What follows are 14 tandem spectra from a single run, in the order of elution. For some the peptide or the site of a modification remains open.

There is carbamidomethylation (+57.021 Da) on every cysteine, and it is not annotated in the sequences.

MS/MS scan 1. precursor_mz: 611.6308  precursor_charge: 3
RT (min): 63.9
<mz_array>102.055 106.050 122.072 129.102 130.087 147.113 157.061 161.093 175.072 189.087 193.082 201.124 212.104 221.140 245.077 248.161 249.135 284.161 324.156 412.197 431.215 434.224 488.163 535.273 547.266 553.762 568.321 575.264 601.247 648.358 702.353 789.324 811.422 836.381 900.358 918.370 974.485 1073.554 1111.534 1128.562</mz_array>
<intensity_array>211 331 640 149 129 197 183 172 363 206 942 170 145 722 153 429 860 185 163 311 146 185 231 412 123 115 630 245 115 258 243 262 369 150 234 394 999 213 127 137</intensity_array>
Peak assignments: 568.321 -> y5, 702.353 -> y14²⁺, 212.104 -> b3-H2O, 102.055 -> immonium E
Candidate sequences:
1. GTAAEPPEPGTAADPAQPR (60%)
Precursor neutral mass: 1831.871 Da

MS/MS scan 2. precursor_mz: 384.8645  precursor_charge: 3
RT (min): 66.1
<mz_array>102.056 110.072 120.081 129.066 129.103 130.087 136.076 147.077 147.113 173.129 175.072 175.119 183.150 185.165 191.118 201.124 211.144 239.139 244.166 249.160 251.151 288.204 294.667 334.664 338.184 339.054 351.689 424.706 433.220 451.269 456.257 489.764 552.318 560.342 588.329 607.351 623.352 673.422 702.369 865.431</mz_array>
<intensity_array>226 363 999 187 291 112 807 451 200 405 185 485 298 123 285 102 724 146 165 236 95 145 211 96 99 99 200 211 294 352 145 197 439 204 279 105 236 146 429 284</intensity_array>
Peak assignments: 175.119 -> y1, 288.204 -> y2, 451.269 -> y3, 588.329 -> y4, 294.667 -> y4²⁺, 702.369 -> y5, 351.689 -> y5²⁺, 865.431 -> y6, 433.220 -> y6²⁺, 489.764 -> y7²⁺, 175.072 -> b2, 424.706 -> y6-NH3²⁺, 147.077 -> a2, 173.129 -> int SL-CO, 201.124 -> int SL, 110.072 -> immonium H, 136.076 -> immonium Y
Candidate sequences:
1. SSLYNHYLR (99%)
Precursor neutral mass: 1151.572 Da

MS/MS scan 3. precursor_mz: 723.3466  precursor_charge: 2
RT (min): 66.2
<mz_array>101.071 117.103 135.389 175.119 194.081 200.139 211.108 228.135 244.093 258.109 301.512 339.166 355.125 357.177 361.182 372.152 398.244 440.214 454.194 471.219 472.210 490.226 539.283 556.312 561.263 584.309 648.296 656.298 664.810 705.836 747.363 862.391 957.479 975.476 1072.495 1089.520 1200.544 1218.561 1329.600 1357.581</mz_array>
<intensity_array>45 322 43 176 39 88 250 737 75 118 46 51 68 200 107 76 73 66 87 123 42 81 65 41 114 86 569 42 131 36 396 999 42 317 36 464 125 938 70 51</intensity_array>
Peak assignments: 175.119 -> y1, 361.182 -> y3, 490.226 -> y4, 561.263 -> y5, 648.296 -> y6, 747.363 -> y7, 862.391 -> y8, 975.476 -> y9, 1089.520 -> y10, 1218.561 -> y11, 228.135 -> b2, 357.177 -> b3, 471.219 -> b4, 584.309 -> b5, 472.210 -> y4-H2O, 1072.495 -> y10-NH3, 1200.544 -> y11-H2O, 1329.600 -> y12-NH3, 664.810 -> y12-H2O²⁺, 211.108 -> b2-NH3, 339.166 -> b3-H2O, 454.194 -> b4-NH3, 200.139 -> a2, 556.312 -> a5, 244.093 -> int EN, 258.109 -> int QE, 372.152 -> int QEN, 101.071 -> immonium Q
Candidate sequences:
1. VQENIDVSAEADR (99%)
Precursor neutral mass: 1444.679 Da

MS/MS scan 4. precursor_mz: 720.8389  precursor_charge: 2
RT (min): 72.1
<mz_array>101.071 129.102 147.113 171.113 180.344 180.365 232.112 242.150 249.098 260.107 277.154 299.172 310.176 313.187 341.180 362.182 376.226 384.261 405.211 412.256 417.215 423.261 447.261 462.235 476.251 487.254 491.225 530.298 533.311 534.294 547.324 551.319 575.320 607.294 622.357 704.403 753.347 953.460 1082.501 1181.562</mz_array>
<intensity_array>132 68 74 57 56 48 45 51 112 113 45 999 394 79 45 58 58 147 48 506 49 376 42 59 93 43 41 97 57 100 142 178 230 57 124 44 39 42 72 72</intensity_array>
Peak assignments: 147.113 -> y1, 753.347 -> y7, 953.460 -> y9, 1082.501 -> y10, 1181.562 -> y11, 260.107 -> b2, 129.102 -> y1-H2O, 462.235 -> y4-H2O, 232.112 -> a2
Candidate sequences:
1. VCVETVESGTMTK (90%)
Precursor neutral mass: 1439.663 Da

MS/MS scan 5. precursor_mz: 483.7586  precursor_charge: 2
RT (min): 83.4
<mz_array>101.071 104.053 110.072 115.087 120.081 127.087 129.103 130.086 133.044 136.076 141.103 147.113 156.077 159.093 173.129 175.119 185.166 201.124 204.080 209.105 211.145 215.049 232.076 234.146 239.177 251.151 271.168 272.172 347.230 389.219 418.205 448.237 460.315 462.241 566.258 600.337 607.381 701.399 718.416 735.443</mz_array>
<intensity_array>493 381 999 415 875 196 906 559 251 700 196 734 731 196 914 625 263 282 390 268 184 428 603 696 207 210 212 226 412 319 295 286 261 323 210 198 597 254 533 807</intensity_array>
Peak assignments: 147.113 -> y1, 234.146 -> y2, 347.230 -> y3, 460.315 -> y4, 607.381 -> y5, 735.443 -> y6, 448.237 -> y7²⁺, 232.076 -> b2, 129.103 -> y1-H2O, 130.086 -> y1-NH3, 718.416 -> y6-NH3, 204.080 -> a2, 389.219 -> int QFL, 101.071 -> immonium Q, 120.081 -> immonium F, 133.044 -> immonium C(cam)
Candidate sequences:
1. ACQFLLSK (99%)
Precursor neutral mass: 965.503 Da

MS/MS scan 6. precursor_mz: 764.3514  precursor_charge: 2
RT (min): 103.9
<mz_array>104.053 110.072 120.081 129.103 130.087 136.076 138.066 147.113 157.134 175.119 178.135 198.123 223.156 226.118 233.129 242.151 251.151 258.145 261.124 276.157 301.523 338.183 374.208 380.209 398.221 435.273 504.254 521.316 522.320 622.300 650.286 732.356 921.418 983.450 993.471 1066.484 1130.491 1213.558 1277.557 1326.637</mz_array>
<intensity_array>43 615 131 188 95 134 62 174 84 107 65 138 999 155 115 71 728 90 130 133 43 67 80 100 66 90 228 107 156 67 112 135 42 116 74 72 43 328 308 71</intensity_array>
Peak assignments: 147.113 -> y1, 276.157 -> y2, 650.286 -> y5, 983.450 -> y8, 1130.491 -> y9, 1277.557 -> y10, 251.151 -> b2, 398.221 -> b3, 129.103 -> y1-H2O, 130.087 -> y1-NH3, 258.145 -> y2-H2O, 1213.558 -> y10-CH4SO, 1326.637 -> y11-CH4SO, 380.209 -> b3-H2O, 223.156 -> a2, 732.356 -> parent-CH4SO²⁺, 104.053 -> immonium M, 110.072 -> immonium H, 120.081 -> immonium F, 136.076 -> immonium Y
Candidate sequences:
1. HIFM(ox)GYLNMEEK (98%)
Organism: Gallus gallus | Precursor neutral mass: 1526.688 Da

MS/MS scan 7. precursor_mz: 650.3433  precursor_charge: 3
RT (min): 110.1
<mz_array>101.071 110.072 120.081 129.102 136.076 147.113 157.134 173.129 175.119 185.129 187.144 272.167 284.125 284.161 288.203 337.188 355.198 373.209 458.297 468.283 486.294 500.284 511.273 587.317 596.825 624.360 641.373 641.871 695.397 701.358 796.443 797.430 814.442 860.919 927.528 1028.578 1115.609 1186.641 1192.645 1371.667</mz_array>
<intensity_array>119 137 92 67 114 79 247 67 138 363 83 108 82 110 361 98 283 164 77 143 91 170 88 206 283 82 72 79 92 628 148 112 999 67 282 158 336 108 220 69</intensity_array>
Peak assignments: 175.119 -> y1, 511.273 -> y4, 624.360 -> y5, 695.397 -> y6, 796.443 -> y7, 1192.645 -> y11, 596.825 -> y11²⁺, 173.129 -> a2, 101.071 -> immonium Q, 110.072 -> immonium H
Candidate sequences:
1. LSQEEAVPADLTAIQAHR (90%)
Organism: Gallus gallus | Precursor neutral mass: 1948.008 Da

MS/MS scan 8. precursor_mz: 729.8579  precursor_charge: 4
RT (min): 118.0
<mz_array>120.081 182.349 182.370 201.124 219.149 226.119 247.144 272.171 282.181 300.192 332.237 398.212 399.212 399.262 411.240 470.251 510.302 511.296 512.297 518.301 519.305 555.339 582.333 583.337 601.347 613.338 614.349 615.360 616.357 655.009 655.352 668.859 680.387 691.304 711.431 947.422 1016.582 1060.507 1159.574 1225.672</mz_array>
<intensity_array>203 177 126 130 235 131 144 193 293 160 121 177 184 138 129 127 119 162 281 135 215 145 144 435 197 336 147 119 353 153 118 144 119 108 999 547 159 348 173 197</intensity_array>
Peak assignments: 272.171 -> y2, 680.387 -> y6, 1225.672 -> y11, 613.338 -> y11²⁺, 655.009 -> y17³⁺, 247.144 -> b2, 668.859 -> y12-NH3²⁺, 219.149 -> a2, 120.081 -> immonium F
Candidate sequences:
1. VFEESTSSSPQQQQQPTFSLTAHVPR (60%)
Precursor neutral mass: 2915.402 Da
Apparently also in the isolation window: VTVVLGAQWGDEGK [z=2] - 201.124 -> b2, 300.192 -> b3, 399.262 -> b4, 691.304 -> y6, 947.422 -> y9, 1060.507 -> y10, 1159.574 -> y11

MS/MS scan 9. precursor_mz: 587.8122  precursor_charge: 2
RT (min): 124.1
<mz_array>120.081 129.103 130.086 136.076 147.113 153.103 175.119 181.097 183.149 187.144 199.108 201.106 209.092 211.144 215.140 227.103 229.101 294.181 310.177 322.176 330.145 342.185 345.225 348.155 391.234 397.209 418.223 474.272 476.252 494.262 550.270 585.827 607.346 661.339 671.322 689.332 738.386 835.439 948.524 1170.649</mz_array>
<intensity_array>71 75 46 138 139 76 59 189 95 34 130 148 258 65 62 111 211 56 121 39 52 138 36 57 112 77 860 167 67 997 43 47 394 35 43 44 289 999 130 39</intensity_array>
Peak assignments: 147.113 -> y1, 310.177 -> y2, 397.209 -> y3, 494.262 -> y4, 607.346 -> y5, 738.386 -> y6, 835.439 -> y7, 418.223 -> y7²⁺, 948.524 -> y8, 227.103 -> b2, 129.103 -> y1-H2O, 130.086 -> y1-NH3, 476.252 -> y4-H2O, 209.092 -> b2-H2O, 322.176 -> b3-H2O, 550.270 -> b5-H2O, 199.108 -> a2, 183.149 -> int PL-CO, 201.106 -> int PM-CO, 211.144 -> int PL, 229.101 -> int PM, 330.145 -> int PSY-H2O, 342.185 -> int LPM, 348.155 -> int PSY, 689.332 -> int PMLPSY, 136.076 -> immonium Y
Candidate sequences:
1. EPLPMLPSYK (99%)
Precursor neutral mass: 1173.610 Da

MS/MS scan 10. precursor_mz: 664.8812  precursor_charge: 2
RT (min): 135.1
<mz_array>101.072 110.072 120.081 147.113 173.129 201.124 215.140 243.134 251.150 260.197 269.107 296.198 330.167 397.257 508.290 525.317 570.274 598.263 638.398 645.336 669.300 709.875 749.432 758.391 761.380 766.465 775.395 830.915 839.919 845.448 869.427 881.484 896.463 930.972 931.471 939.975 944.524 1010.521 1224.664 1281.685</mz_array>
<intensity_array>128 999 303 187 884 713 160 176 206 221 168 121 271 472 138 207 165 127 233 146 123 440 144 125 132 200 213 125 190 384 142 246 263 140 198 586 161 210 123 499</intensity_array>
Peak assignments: 645.336 -> y6, 845.448 -> y8, 944.524 -> y9, 101.072 -> immonium Q
Candidate sequences:
1. LGLTVSLVQDAGR (90%)
Organism: Gallus gallus | Precursor neutral mass: 1327.748 Da
Apparently also in the isolation window: ISIEMHGTLEDQLQHLK [z=3] - 147.113 -> y1, 201.124 -> b2, 260.197 -> y2, 397.257 -> y3, 525.317 -> y4, 638.398 -> y5, 881.484 -> y7, 1010.521 -> y8, 1224.664 -> y10, 1281.685 -> y11

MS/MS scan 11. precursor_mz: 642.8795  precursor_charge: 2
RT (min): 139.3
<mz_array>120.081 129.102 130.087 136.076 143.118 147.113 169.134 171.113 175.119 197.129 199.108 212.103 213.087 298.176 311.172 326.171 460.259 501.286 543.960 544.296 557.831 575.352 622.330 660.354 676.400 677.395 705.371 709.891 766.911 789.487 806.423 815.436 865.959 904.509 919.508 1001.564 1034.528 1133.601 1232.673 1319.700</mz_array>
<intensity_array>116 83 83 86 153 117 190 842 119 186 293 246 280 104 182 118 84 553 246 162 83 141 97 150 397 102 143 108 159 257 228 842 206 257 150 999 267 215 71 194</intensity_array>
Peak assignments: 175.119 -> y1, 575.352 -> y5, 676.400 -> y6, 789.487 -> y7, 904.509 -> y8, 1001.564 -> y9, 501.286 -> y9²⁺, 557.831 -> y10²⁺, 171.113 -> b2, 143.118 -> a2, 213.087 -> int PD, 326.171 -> int LPD
Candidate sequences:
1. VALPDITTVTVR (99%)
Precursor neutral mass: 1283.744 Da
Apparently also in the isolation window: VPTPNVSVVDLTCRLEK [z=3] - 147.113 -> y1, 197.129 -> b2, 298.176 -> b3, 705.371 -> y5, 806.423 -> y6, 919.508 -> y7, 1034.528 -> y8, 1133.601 -> y9, 1232.673 -> y10, 1319.700 -> y11

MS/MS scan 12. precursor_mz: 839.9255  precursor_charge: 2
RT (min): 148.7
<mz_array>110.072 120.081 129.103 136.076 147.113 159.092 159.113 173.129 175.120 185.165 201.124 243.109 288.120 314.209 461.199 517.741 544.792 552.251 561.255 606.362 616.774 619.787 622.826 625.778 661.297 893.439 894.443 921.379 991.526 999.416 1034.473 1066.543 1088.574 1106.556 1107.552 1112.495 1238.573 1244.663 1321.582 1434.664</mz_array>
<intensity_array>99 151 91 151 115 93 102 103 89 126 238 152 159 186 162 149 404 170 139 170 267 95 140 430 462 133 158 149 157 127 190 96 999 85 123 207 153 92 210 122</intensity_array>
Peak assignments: 147.113 -> y1, 893.439 -> y8, 1106.556 -> y10, 201.124 -> b2, 314.209 -> b3, 129.103 -> y1-H2O, 173.129 -> a2
Candidate sequences:
1. SLLMQNVACDSLSLK (90%)
Organism: Gallus gallus | Precursor neutral mass: 1677.836 Da

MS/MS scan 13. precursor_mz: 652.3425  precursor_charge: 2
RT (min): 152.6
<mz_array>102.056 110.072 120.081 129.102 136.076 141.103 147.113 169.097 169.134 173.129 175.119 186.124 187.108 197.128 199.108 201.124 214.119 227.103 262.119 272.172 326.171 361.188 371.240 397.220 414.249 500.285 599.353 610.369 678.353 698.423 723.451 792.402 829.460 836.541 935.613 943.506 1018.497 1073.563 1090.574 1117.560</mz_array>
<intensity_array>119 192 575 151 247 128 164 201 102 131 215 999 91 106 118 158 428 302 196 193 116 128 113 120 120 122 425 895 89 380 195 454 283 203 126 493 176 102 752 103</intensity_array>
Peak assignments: 175.119 -> y1, 272.172 -> y2, 371.240 -> y3, 500.285 -> y4, 599.353 -> y5, 698.423 -> y6, 829.460 -> y7, 943.506 -> y8, 1090.574 -> y9, 214.119 -> b2, 361.188 -> b3, 186.124 -> a2, 169.134 -> int VP-CO, 197.128 -> int VP, 262.119 -> int FN, 326.171 -> int EVP, 102.056 -> immonium E, 120.081 -> immonium F
Candidate sequences:
1. NVFNMVVEVPR (99%)
Precursor neutral mass: 1302.670 Da

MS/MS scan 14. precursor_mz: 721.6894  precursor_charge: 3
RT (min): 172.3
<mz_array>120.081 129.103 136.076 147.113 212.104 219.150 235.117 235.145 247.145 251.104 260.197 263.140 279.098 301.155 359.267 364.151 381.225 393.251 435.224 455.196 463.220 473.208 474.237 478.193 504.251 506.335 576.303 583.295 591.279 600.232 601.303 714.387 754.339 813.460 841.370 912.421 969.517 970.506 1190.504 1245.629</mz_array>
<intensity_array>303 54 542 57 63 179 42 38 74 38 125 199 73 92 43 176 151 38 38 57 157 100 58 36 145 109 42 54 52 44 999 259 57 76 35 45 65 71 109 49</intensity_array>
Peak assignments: 147.113 -> y1, 381.225 -> y3, 969.517 -> y9, 1245.629 -> y11, 247.145 -> b2, 129.103 -> y1-H2O, 219.150 -> a2, 212.104 -> int GPG, 435.224 -> int GTYI, 120.081 -> immonium F, 136.076 -> immonium Y
Candidate sequences:
1. FVAGDEWLFEGPGTYIPHK (90%)
Precursor neutral mass: 2162.046 Da

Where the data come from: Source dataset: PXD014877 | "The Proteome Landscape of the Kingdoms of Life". A survey of the proteomes of about 100 taxonomically diverse organisms from all kingdoms of life (bacteria, archaea, protists, fungi, plants, animals), measured with one standardized workflow using a microstructured chromatography column. Eukaryotic digests were split into 8 high-pH reversed-phase fractions, while prokaryotes were measured as single runs. The data are used to compare proteome composition across species and to train peptide property prediction. Automated in-StageTip (PreOmics iST) lysis, reduction and alkylation at 95 °C, trypsin/LysC digestion; eukaryotic peptides fractionated into 8 high-pH reversed-phase fractions; nanoLC on uPAC micropillar columns, label-free DDA on Q Exactive HF-X. The sample: organism: Gallus gallus; fraction: high-pH fraction 7. The protease used was trypsin. The fragmentation method was HCD.